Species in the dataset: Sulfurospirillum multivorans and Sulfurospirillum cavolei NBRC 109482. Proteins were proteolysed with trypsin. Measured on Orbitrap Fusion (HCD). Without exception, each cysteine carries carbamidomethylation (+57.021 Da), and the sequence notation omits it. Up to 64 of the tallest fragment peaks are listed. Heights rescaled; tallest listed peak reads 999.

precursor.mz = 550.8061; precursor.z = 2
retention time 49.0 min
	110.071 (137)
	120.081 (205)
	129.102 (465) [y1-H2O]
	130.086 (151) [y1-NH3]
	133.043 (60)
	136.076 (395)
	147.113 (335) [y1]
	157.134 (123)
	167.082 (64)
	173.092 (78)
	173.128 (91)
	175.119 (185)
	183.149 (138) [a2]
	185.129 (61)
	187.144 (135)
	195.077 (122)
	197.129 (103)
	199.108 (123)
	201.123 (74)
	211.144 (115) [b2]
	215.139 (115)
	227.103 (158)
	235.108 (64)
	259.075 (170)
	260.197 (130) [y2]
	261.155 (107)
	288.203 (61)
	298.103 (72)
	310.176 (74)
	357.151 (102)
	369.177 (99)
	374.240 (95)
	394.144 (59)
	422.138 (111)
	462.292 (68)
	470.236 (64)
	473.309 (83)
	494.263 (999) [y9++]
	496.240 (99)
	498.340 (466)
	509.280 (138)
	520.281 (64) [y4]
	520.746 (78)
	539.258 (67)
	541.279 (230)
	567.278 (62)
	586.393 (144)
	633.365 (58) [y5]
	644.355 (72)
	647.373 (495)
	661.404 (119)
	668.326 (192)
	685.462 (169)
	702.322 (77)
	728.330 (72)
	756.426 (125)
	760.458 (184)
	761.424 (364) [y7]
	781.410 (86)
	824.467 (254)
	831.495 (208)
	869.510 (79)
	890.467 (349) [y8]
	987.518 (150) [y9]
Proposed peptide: LPEGAIEMIK
Assignment confidence: almost certain
Also possible: none
Mods: none
Elemental formula: C49H85N11O15S
Theoretical neutral mass: 1099.5947 Da
Precursor error: +2.6 ppm
Cleavages seen: 7 of 9
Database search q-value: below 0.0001
Neutral mass: 1099.598 Da